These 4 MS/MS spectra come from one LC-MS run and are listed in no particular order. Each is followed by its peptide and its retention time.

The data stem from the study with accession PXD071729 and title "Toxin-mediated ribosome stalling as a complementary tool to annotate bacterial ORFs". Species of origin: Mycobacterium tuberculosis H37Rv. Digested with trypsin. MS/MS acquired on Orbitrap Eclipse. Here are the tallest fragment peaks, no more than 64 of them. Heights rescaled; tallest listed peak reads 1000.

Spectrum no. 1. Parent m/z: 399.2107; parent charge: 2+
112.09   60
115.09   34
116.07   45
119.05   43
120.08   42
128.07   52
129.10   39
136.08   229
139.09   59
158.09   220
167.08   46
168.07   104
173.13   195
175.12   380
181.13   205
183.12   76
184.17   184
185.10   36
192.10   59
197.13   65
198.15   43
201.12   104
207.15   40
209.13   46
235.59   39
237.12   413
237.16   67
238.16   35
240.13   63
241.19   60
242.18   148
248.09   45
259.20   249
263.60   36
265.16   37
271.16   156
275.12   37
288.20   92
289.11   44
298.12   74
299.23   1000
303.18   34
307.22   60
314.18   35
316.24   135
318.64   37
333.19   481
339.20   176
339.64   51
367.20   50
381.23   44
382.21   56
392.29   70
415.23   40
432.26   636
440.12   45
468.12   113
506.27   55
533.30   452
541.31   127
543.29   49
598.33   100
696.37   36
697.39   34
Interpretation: TYTGSIR (near certain)
Matched peaks:
432.26: y4
533.30: y5
237.12: a2
175.12: y1
136.08: Y immonium
158.09: y1-NH3
288.20: y2
112.09: R-NH3 immonium
415.23: y4-NH3
696.37: y6
RT (min): 121.1

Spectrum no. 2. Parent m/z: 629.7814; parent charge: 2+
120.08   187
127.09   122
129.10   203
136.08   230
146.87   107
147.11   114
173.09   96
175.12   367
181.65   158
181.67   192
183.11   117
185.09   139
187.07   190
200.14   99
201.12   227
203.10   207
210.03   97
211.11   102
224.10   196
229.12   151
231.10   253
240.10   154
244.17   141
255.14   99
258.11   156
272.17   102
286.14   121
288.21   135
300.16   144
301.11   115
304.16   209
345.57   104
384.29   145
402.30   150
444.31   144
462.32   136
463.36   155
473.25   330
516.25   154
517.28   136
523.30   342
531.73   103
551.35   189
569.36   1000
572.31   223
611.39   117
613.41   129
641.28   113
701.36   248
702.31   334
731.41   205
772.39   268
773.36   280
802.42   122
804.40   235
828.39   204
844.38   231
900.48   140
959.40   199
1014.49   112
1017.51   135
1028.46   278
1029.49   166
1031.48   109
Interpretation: GEIDAAGEPDER (near certain)
Matched peaks:
175.12: y1
702.31: y6
844.38: y8
304.16: y2
959.40: y9
187.07: b2
516.25: y4
300.16: b3
RT (min): 110.7

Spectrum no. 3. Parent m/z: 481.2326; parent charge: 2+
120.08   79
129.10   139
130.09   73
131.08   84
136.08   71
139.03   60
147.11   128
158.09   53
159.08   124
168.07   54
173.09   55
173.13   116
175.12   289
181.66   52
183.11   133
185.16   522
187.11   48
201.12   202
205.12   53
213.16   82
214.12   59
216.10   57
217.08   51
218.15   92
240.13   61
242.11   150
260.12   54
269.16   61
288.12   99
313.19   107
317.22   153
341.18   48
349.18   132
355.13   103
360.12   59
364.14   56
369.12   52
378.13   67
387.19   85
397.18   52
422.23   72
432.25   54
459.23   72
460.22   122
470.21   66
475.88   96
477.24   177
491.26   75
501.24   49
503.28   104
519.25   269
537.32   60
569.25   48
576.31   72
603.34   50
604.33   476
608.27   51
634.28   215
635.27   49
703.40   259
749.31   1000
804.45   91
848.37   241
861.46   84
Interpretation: LVDDQSER (near certain)
Matched peaks:
749.31: y6
185.16: a2
175.12: y1
519.25: y4
848.37: y7
634.28: y5
213.16: b2
158.09: y1-NH3
501.24: y4-H2O
Probable co-eluting peptide: TGTVTADVAK [z=2] - y1 147.11, b2 159.08, y2 218.15, b3 260.12, y3 317.22, y4 432.25, y5 503.28, y6 604.33, y7 703.40, y8 804.45, y9 861.46
RT (min): 108.6

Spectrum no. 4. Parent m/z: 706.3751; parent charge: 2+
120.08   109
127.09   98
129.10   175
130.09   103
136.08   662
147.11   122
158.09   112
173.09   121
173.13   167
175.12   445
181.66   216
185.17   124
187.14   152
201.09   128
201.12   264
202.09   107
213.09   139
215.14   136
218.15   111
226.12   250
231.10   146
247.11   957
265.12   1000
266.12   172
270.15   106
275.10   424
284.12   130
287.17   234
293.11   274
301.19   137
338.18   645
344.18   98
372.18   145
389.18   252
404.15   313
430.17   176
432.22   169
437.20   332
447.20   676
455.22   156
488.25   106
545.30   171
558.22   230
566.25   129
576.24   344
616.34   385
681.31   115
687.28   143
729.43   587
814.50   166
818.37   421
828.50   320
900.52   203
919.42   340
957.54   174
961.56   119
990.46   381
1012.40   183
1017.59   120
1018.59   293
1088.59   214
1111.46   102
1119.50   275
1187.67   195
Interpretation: (pyro)-QEITEVIALQER (near certain)
Matched peaks:
729.43: y6
175.12: y1
616.34: y5
437.20: b4-H2O
828.50: y7
957.54: y8
545.30: y4
432.22: y3
455.22: b4
213.09: a2
566.25: b5-H2O
158.09: y1-NH3
RT (min): 116.0